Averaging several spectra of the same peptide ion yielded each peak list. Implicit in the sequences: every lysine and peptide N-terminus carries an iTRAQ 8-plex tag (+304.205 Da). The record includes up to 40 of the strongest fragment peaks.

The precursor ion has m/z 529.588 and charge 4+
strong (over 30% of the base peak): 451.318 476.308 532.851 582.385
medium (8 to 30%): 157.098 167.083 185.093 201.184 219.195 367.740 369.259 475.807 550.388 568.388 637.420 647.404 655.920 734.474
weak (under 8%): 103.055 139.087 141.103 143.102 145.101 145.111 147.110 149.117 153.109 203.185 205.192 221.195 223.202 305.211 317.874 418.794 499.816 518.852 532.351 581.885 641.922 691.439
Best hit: KVDLVFAPSVK, 0.99
Formula: C78[13C]21H167N22[15N]3O24
Calculated monoisotopic mass: 2114.3231 Da
Backbone bonds with an ion: 10 of 10
Protein match: Pantothenate synthetase (panC, P31663)
Position in protein: 86-96
Residues the ladder does not order: none
Interpreted peaks:
m/z 157.098: int. PS-CO
m/z 167.083: int. PS-H2O
m/z 185.093: int. PS
m/z 305.211: cleaved tag
m/z 367.740: y4²⁺
m/z 369.259: b1²⁺
m/z 418.794: b2²⁺
m/z 451.318: y1
m/z 476.308: b3²⁺
m/z 532.851: b4²⁺
m/z 550.388: y2
m/z 582.385: b5²⁺
m/z 637.420: y3
m/z 647.404: b6-NH3²⁺
m/z 655.920: b6²⁺
m/z 691.439: b7²⁺
m/z 734.474: y4

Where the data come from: Origin (species): Escherichia coli. Fragmentation was done with HCD.